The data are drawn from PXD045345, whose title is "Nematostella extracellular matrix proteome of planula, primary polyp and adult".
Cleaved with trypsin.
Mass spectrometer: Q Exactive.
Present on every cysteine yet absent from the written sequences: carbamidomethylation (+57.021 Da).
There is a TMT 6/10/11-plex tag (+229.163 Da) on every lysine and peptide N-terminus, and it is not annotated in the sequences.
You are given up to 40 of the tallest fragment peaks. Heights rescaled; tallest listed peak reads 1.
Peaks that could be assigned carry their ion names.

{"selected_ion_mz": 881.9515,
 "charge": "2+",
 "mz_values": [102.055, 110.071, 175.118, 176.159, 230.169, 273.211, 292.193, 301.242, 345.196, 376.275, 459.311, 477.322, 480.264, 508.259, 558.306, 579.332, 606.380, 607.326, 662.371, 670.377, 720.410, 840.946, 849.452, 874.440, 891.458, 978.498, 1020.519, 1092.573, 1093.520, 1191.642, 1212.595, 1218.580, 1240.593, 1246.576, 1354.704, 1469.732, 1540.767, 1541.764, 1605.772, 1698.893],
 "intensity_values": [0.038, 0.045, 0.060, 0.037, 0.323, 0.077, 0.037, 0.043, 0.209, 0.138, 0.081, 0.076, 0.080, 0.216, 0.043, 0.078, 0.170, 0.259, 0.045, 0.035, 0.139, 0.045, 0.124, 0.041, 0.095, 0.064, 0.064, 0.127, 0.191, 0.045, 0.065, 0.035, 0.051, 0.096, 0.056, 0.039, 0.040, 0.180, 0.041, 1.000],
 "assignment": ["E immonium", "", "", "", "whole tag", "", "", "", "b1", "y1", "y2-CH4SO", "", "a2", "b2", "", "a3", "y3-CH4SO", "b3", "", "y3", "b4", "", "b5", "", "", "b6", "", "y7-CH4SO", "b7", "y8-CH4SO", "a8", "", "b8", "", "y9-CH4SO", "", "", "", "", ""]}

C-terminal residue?
It is lysine (K).

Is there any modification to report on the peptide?
Yes, it is modified: oxidation on M9.

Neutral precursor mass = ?
Evaluating 2 × (m/z − 1.00728) gives 1761.888 Da.

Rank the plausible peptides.
DYVIEEDFM(ox)K - 99%

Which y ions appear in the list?
y1 and y3.

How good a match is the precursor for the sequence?
Theoretical m/z 881.9523; mass error -0.9 ppm.

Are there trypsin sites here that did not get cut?
No, none.